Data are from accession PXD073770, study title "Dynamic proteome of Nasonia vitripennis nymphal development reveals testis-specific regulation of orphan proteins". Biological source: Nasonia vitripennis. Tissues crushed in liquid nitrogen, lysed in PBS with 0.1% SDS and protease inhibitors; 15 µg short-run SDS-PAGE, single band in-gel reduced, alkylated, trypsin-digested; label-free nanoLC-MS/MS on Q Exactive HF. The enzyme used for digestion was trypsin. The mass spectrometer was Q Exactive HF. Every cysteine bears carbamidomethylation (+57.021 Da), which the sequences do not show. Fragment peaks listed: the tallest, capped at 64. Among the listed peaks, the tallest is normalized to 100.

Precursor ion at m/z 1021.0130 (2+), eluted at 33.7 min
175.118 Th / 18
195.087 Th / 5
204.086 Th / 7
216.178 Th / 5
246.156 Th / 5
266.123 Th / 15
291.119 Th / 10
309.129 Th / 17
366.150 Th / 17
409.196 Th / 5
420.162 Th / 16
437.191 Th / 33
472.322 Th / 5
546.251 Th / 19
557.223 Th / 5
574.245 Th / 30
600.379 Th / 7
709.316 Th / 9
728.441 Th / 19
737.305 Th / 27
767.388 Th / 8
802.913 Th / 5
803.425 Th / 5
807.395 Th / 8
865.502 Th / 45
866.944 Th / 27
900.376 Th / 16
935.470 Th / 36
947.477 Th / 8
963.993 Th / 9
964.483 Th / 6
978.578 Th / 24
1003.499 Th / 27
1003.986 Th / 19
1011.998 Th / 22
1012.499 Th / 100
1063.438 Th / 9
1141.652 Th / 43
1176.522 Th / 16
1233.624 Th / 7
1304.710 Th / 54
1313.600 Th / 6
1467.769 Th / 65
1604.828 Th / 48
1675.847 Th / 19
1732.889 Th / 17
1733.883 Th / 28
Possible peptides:
1. NGHGAHYYYIHQQLLAR [0.99]
Modified residues: none | Elemental formula: C93H133N29O24 | Monoisotopic mass: 2040.0078 Da | Intensity explained: 89% | Cleavages seen: 15 of 16 | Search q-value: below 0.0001 | Source protein: Uncharacterized protein (A0A7M7G0T6) | Taxon: Nasonia vitripennis | Precursor neutral mass: 2040.011 Da
Ion assignments:
175.118 Th / 18 <y1>
195.087 Th / 5 <int. GH>
204.086 Th / 7 <n/a>
216.178 Th / 5 <n/a>
246.156 Th / 5 <y2>
266.123 Th / 15 <int. HQ>
291.119 Th / 10 <b3-H2O>
309.129 Th / 17 <b3>
366.150 Th / 17 <b4>
409.196 Th / 5 <n/a>
420.162 Th / 16 <b5-NH3>
437.191 Th / 33 <b5>
472.322 Th / 5 <y4>
546.251 Th / 19 <a6>
557.223 Th / 5 <b6-NH3>
574.245 Th / 30 <b6>
600.379 Th / 7 <y5>
709.316 Th / 9 <a7>
728.441 Th / 19 <y6>
737.305 Th / 27 <b7>
767.388 Th / 8 <n/a>
802.913 Th / 5 <y12(2+)>
803.425 Th / 5 <n/a>
807.395 Th / 8 <n/a>
865.502 Th / 45 <y7>
866.944 Th / 27 <y14(2+)>
900.376 Th / 16 <b8>
935.470 Th / 36 <y15(2+)>
947.477 Th / 8 <n/a>
963.993 Th / 9 <y16(2+)>
964.483 Th / 6 <n/a>
978.578 Th / 24 <y8>
1003.499 Th / 27 <n/a>
1003.986 Th / 19 <n/a>
1011.998 Th / 22 <precursor-H2O(2+)>
1012.499 Th / 100 <precursor-NH3(2+)>
1063.438 Th / 9 <b9>
1141.652 Th / 43 <y9>
1176.522 Th / 16 <b10>
1233.624 Th / 7 <n/a>
1304.710 Th / 54 <y10>
1313.600 Th / 6 <b11>
1467.769 Th / 65 <y11>
1604.828 Th / 48 <y12>
1675.847 Th / 19 <y13>
1732.889 Th / 17 <y14>
1733.883 Th / 28 <y14 M+1>